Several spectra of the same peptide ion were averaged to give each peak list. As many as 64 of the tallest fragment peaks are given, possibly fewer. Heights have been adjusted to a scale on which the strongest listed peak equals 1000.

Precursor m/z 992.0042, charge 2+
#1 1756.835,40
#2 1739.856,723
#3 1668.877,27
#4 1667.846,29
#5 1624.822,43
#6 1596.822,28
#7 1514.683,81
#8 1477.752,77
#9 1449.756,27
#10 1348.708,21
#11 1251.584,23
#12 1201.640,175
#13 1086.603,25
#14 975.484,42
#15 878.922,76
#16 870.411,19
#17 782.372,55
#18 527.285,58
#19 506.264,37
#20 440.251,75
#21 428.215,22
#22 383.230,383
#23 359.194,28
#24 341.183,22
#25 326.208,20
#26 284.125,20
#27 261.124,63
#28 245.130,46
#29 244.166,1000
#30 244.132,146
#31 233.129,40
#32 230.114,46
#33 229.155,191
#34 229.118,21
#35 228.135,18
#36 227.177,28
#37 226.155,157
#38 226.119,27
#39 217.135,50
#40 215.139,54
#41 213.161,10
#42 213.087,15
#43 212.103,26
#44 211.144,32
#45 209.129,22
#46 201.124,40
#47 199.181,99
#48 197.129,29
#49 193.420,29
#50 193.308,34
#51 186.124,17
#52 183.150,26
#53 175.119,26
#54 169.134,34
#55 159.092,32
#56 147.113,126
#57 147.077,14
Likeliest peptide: IIPYRGSWLDFEFDPK
Est. probability: 0.99
Modified residues: none
Cleavages seen: 8 of 15
Protein: DNA-directed RNA polymerase subunit beta (rpoB, P0A8V2)
Position in protein: 176-191
Order not fixed by the main ion series: P3-L9
Peaks accounted for:
* 244.166 = y2
* 1739.856 = b14
* 1201.640 = b10
* 226.155 = y2-H2O
* 147.113 = y1
* 199.181 = a2
* 1477.752 = b12
* 878.922 = y14++
* 261.124 = int. PY
* 782.372 = y6
* 1624.822 = b13
* 201.124 = int. LD-CO
* 1756.835 = y14
* 233.129 = int. PY-CO
* 506.264 = y4
* 159.092 = imm W
* 211.144 = int. IP
* 1596.822 = a13
* 359.194 = y3
* 227.177 = b2
* 1449.756 = a12
* 183.150 = int. IP-CO
* 1086.603 = b9
* 341.183 = y3-H2O
* 229.118 = int. LD
* 1348.708 = b11
* 213.087 = int. DP

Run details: Species of origin: Escherichia coli. Fragmentation was done with HCD.